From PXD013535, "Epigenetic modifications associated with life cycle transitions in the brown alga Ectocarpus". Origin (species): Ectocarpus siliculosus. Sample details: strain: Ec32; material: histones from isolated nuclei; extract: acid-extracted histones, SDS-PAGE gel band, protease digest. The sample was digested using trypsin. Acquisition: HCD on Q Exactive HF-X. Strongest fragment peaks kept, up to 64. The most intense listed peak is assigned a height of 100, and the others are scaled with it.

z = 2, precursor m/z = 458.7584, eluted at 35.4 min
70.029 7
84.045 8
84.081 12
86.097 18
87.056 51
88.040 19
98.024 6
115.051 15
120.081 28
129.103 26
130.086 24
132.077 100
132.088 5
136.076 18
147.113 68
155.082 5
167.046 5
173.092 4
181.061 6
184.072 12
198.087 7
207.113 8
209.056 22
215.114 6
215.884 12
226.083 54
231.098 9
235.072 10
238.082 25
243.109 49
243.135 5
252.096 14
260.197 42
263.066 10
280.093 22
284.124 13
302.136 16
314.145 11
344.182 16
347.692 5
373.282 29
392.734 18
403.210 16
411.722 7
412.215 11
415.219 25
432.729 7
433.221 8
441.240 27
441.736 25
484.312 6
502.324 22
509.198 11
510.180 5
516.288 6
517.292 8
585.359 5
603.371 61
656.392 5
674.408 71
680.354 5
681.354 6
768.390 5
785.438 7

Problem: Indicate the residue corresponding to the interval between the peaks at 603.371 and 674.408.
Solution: Difference 71.037, in line with alanine (A) (residue mass 71.037).

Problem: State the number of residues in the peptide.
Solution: The peptide is 8 residues long.

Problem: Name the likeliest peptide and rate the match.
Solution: NQATELLK, 0.99

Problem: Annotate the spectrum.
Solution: y1 +K 147.11, y2 +L 260.20, y3 +L 373.28, y4 +E 502.32, y5 +T 603.37, y6 +A 674.41, b2 +NQ 243.11, b3 +A 314.15, y1-H2O 129.10, y1-NH3 130.09, y4-H2O 484.31, y5-H2O 585.36, y6-H2O 656.39, y7-NH3 785.44, y7-H2O++ 392.73, b2-NH3 226.08, a1 87.06, a2 215.11, internal AT-H2O 155.08, internal AT 173.09, internal TE 231.10, internal EL 243.14, internal ATE-H2O 284.12, internal ATE 302.14, internal TEL 344.18, internal ATEL 415.22, Imm-E-H2O 84.05, Imm-K-NH3 84.08, Imm-L/I 86.10

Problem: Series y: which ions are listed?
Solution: y1, y2, y3, y4, y5 and y6.

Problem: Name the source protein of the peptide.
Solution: 60S ribosomal protein L7a (Esi_0043_0040, D8LN40), residues 82 to 89.

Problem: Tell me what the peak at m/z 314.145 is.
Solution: Peak m/z 314.145 -> b3: the first 3 residues (NQA), charge 1+.